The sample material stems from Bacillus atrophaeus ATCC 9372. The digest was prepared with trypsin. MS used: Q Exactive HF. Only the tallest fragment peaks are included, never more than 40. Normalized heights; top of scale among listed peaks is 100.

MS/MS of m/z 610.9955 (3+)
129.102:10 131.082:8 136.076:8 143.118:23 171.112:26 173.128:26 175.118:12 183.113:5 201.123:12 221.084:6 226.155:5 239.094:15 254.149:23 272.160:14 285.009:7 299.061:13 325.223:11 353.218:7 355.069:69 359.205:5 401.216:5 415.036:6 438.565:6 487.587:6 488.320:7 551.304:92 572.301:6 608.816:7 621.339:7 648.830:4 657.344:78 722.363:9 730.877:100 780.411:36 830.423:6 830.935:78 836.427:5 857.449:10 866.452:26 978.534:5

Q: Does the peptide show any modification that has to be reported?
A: No, none.

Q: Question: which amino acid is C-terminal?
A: Arginine (R)

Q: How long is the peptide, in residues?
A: 16 residues.

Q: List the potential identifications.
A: VATVFPDARQEEISIR (very high)

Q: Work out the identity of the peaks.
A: 175.118 y1; 488.320 y4; 551.304 y9(2+); 608.816 y10(2+); 657.344 y11(2+); 730.877 y12(2+); 780.411 y13(2+); 830.935 y14(2+); 866.452 y15(2+); 171.112 b2; 272.160 b3; 648.830 y11-NH3(2+); 722.363 y12-NH3(2+); 254.149 b3-H2O; 353.218 b4-H2O; 143.118 a2; 173.128 internal-TV-CO; 183.113 internal-TV-H2O; 201.123 internal-TV

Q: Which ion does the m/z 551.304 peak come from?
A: m/z 551.304 is due to y9(2+), that is, the last 9 residues (ARQEEISIR), charge 2+.

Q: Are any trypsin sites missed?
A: Cleavage did not occur after R9; the total is 1.

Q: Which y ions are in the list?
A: y1, y4, y9, y10, y11, y12, y13, y14 and y15.

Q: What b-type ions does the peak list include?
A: b2 and b3.